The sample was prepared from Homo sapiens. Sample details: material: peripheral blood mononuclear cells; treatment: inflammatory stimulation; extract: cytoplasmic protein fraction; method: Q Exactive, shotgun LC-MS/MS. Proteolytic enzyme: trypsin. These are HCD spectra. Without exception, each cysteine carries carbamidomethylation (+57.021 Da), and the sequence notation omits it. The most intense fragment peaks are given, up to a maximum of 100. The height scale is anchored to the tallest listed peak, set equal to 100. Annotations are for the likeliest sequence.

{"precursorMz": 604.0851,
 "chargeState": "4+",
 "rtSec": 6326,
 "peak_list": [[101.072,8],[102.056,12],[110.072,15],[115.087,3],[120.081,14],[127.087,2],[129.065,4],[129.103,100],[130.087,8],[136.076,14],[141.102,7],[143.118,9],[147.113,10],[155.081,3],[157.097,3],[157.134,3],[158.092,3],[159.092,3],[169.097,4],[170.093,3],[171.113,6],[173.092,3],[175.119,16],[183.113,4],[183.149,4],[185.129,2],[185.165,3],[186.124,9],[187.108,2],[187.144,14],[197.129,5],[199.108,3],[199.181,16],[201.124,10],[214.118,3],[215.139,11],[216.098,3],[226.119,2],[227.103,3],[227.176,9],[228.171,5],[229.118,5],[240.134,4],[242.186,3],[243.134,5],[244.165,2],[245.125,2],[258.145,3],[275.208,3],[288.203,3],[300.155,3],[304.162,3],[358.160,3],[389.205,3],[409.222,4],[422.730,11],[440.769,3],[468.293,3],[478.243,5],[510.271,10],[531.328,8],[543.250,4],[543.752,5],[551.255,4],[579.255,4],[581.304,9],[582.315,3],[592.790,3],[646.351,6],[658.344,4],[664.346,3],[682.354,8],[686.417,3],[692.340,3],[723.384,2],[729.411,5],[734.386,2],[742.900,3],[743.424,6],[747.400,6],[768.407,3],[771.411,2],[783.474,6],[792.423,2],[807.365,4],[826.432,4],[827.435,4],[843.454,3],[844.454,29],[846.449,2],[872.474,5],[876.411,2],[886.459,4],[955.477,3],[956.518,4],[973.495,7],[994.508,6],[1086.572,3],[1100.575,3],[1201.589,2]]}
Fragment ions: y7 = 844.454 | y1 = 175.119 | imm E = 102.056 | y7++ = 422.730 | y4 = 531.328 | y8 = 973.495 | y6 = 747.400 | y5 = 646.351 | b2 = 228.171 | y8-H2O++ = 478.243 | y1-NH3 = 158.092 | y9 = 1086.572 | y8-H2O = 955.477 | y10-NH3++ = 592.790 | y2 = 304.162
Assignment: VKTLTGKEIEIDIEPTDKVER, very high, 99%
Modifications: none | Chemical formula: C105H181N27O37 | Theoretical neutral mass: 2412.3112 Da | Explained intensity: 19% | Backbone bonds with an ion: 9 of 20 | Protein match: Ubiquitin-like protein NEDD8 (NEDD8, Q15843) | Location: 5-25 | Protein's organism: Homo sapiens | Precursor neutral mass: 2412.311 Da | Order not fixed by the main ion series: V1-K2, T3-D12, K18-V19